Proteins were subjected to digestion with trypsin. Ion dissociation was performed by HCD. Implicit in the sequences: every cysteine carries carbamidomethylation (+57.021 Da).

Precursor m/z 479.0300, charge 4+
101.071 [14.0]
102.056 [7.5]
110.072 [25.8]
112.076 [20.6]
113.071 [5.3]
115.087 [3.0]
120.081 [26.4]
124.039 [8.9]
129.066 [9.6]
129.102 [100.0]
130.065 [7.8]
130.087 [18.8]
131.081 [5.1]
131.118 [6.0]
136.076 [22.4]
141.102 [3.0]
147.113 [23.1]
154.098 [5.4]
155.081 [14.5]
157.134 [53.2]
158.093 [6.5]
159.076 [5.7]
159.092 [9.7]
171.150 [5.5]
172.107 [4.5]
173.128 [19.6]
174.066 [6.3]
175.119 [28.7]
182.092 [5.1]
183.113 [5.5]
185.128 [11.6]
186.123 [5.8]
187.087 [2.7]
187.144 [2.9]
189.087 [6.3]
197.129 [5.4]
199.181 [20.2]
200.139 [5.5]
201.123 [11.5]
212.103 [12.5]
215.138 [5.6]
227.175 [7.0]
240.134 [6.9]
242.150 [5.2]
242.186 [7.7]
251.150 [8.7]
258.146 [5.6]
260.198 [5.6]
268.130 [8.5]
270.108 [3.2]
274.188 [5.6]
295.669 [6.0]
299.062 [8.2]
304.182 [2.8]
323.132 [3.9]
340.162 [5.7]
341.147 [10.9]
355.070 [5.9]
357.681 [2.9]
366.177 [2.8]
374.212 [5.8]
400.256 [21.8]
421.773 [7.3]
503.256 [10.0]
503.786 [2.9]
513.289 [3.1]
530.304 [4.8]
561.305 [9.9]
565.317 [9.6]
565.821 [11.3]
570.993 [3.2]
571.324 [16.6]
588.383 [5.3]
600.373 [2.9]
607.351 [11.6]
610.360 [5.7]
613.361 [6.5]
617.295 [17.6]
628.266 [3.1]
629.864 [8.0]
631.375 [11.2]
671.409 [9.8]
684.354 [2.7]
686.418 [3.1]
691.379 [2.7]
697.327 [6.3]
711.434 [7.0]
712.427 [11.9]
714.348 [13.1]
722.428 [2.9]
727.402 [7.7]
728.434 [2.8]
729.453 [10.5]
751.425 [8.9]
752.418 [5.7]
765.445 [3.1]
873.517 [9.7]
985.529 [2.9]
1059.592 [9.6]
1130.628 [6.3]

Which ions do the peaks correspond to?
y1+ (147.11); y2+ (260.20); y5+ (631.38); y8+ (873.52); y9+ (1059.59); y9++ (530.30); y10+ (1130.63); y10++ (565.82); y11++ (629.86); y12++ (686.42); y14++ (765.45); b2+ (185.13); y1-H2O+ (129.10); y1-NH3+ (130.09); y2-H2O+ (242.19); y5-H2O+ (613.36); a2+ (157.13); immonium Q (101.07); immonium E (102.06); immonium W (159.09)

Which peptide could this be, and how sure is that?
{"ALQASALKAWGGKKENLK": "secure, 99%"}

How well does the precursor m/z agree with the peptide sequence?
Referenced to the computed m/z of 479.0296, the error is +0.8 ppm.

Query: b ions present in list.
b2.